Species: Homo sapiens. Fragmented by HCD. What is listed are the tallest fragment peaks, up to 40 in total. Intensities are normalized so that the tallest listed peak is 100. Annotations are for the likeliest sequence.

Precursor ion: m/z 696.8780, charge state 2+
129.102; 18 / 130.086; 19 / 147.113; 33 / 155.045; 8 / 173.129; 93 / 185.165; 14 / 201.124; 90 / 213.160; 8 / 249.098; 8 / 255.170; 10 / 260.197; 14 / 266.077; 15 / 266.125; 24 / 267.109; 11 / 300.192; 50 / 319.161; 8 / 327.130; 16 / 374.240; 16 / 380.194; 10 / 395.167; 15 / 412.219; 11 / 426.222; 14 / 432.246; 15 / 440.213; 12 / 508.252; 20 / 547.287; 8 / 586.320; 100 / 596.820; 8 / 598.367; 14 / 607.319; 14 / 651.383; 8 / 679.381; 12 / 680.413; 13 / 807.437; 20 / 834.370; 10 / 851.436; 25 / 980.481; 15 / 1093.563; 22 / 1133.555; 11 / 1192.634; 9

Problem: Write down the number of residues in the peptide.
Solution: Peptide length = 12 residues.

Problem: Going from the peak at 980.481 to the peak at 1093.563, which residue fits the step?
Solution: Gap: 113.082 | Match: leucine or isoleucine (L/I) | Residue mass: 113.084

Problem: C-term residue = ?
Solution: Lysine, i.e. K.

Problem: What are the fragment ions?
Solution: y1 +K 147.11; y2 +I 260.20; y3 +N 374.24; y5 +PD 586.32; y7 +HQ 851.44; y7^2 426.22; y8 +E 980.48; y9 +L 1093.56; y9^2 547.29; y10 +V 1192.63; y10^2 596.82; b2 +SL 201.12; b3 +V 300.19; b6 +LEH 679.38; b7 +Q 807.44; b10 +PDN 1133.56; y1-18 129.10; y1-17 130.09; a2 173.13; a6 651.38; int. LV-28 185.17; int. LV 213.16; int. EH-18 249.10; int. HQ 266.13; int. EH 267.11; int. PDN 327.13; int. LEH 380.19; int. EHQ 395.17; int. PDNI 440.21; int. LEHQ 508.25

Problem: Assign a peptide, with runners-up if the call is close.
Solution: SLVLEHQPDNIK (very strong)

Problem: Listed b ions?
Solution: b2, b3, b6, b7 and b10.